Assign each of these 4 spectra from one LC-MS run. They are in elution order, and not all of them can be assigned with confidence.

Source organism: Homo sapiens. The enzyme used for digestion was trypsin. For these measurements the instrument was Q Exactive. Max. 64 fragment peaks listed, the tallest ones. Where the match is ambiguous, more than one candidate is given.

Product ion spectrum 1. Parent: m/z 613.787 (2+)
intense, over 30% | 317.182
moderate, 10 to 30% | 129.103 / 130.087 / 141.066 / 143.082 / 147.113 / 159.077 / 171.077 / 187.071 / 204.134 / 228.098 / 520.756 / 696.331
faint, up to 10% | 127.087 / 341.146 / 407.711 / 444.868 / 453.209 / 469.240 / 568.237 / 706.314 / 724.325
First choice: GEPGGP[+15.9949]GADGVP[+15.9949]GK
Confidence: very low, 25%
Also possible: GEP[+15.9949]GGPGADGVP[+15.9949]GK (very low, 10%); other (medium, 65%)
Precursor neutral mass: 1225.559 Da
Fragment matches, taking the likeliest candidate: 317.182 y3, 171.077 internal GP[+15.9949], 147.113 y1, 204.134 y2, 129.103 y1-H2O, 228.098 internal GGP[+15.9949], 143.082 internal GP[+15.9949]-CO, 520.756 y12++, 159.077 a2, 130.087 y1-NH3, 187.071 b2, 453.209 internal PGGP[+15.9949]GA, 341.146 b4, 568.237 b7

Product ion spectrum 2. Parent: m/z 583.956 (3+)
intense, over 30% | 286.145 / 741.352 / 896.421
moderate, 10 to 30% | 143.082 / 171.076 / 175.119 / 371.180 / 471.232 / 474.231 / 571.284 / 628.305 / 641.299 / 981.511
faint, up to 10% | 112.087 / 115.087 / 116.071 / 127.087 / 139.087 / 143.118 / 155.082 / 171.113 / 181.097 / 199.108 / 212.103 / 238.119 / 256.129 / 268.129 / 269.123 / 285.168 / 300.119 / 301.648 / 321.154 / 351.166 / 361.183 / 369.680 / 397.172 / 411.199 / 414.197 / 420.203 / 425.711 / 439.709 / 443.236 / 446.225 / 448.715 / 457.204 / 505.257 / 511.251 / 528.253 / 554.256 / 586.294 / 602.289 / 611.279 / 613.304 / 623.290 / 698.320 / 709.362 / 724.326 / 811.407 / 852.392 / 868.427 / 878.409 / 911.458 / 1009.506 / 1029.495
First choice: GARGEP[+15.9949]GPTGLP[+15.9949]GPP[+15.9949]GER
Confidence: medium, 75%
Also possible: other (very low, 25%)
Precursor neutral mass: 1748.846 Da
Fragment matches: 741.352 y7, 286.145 y5++, 896.421 b10, 171.076 internal P[+15.9949]G, 981.511 a11, 474.231 y4, 641.299 b7, 371.180 y7++, 628.305 y6, 571.284 y5, 143.082 internal P[+15.9949]G-CO, 175.119 y1, 471.232 b5, 868.427 a10, 439.709 b10-H2O++, 448.715 b10++, 127.087 internal GP-CO, 1009.506 b11, 155.082 internal GP, 238.119 internal GPT-H2O, 411.199 b9-H2O++, 554.256 y5-NH3, 181.097 y3++, 623.290 b7-H2O, 724.326 y7-NH3, 171.113 internal GL, 911.458 y9, 613.304 a7, 443.236 a5, 256.129 internal GPT, 300.119 internal GEP[+15.9949], 457.204 y4-NH3, 268.129 internal P[+15.9949]GP, 321.154 b7++, 420.203 b9++, 143.118 internal GL-CO, 611.279 y6-NH3, 397.172 internal EP[+15.9949]GP, 361.183 y3, 285.168 b3, 369.680 b8++, 199.108 internal PT, 811.407 y16++, 112.087 imm. R-NH3, 878.409 b10-H2O, 505.257 b11++

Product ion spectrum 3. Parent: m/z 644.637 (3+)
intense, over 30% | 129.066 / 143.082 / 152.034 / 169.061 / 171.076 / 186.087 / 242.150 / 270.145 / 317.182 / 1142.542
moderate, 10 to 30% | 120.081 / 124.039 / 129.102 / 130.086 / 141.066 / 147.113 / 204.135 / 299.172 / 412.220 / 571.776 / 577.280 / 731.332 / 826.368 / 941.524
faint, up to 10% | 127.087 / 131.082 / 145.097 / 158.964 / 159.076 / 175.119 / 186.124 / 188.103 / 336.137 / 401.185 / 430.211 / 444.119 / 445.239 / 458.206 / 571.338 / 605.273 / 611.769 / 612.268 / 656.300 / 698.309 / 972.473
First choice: GQP[+15.9949]GVMGFP[+15.9949]GP[+15.9949]KGNDGAP[+15.9949]GK
Confidence: very low, 35%
Also possible: other (medium, 65%)
Precursor neutral mass: 1930.889 Da
Fragment matches: 317.182 y3, 171.076 internal P[+15.9949]G, 169.061 b2-NH3, 270.145 internal P[+15.9949]GV, 186.087 b2, 129.066 internal GA, 242.150 internal P[+15.9949]K, 1142.542 y12, 143.082 internal P[+15.9949]G-CO, 129.102 y1-H2O, 147.113 y1, 571.776 y12++, 120.081 imm. F, 204.135 y2, 412.220 internal P[+15.9949]GP[+15.9949]K, 299.172 y3-H2O, 731.332 y8, 130.086 y1-NH3, 605.273 internal P[+15.9949]GVMGF, 972.473 y10, 656.300 y7-H2O, 458.206 internal P[+15.9949]GVMG, 401.185 internal P[+15.9949]GVM, 445.239 y5, 336.137 internal MGF, 186.124 y2-H2O

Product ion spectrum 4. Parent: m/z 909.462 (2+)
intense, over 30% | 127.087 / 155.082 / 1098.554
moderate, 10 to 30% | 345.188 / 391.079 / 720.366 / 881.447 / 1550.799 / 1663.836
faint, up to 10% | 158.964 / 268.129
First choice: GPP[+15.9949]GPQGLPGLAGTAGEP[+15.9949]GR
Confidence: low, 40%
Also possible: other (low, 60%)
Precursor neutral mass: 1816.909 Da
Fragment matches: 1098.554 y12, 127.087 a2, 155.082 b2, 345.188 y3, 1663.836 y18, 720.366 b8, 1550.799 y17, 268.129 b3